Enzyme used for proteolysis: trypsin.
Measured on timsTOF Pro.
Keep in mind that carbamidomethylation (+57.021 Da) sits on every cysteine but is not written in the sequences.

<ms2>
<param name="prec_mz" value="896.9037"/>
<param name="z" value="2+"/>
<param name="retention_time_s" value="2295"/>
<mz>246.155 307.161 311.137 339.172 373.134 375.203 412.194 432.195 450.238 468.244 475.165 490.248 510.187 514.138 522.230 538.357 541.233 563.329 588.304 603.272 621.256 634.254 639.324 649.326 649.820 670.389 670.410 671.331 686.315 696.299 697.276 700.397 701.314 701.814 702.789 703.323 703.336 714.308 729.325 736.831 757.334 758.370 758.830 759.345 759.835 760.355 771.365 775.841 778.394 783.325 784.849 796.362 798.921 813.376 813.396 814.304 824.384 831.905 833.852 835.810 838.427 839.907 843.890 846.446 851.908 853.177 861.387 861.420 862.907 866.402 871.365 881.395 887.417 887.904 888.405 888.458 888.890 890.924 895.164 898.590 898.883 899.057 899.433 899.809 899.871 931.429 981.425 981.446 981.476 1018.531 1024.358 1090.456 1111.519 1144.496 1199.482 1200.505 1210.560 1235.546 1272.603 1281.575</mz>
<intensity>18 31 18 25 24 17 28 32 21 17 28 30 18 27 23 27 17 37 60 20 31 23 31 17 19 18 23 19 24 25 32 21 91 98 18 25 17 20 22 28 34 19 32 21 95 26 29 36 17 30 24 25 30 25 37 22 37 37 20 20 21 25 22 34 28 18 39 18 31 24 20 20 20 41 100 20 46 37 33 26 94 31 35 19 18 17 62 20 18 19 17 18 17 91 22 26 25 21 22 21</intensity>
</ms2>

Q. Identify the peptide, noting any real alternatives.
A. YLN(deam)EKYDYDVNEAR
Confidence: 0.95

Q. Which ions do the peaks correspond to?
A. [(888.405, "prec-17(2+)"), (701.814, "y11(2+) M+1"), (1144.496, "y9"), (701.314, "y11(2+)"), (981.425, "y8"), (588.304, "y5"), (887.904, "prec-18(2+)"), (758.830, "y12(2+)"), (866.402, "y7"), (686.315, "y6-17"), (1272.603, "y10"), (1090.456, "b8"), (246.155, "y2"), (649.326, "b5"), (703.336, "y6"), (375.203, "y3")]

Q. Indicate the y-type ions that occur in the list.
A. y2, y3, y5, y6, y7, y8, y9, y10, y11 and y12.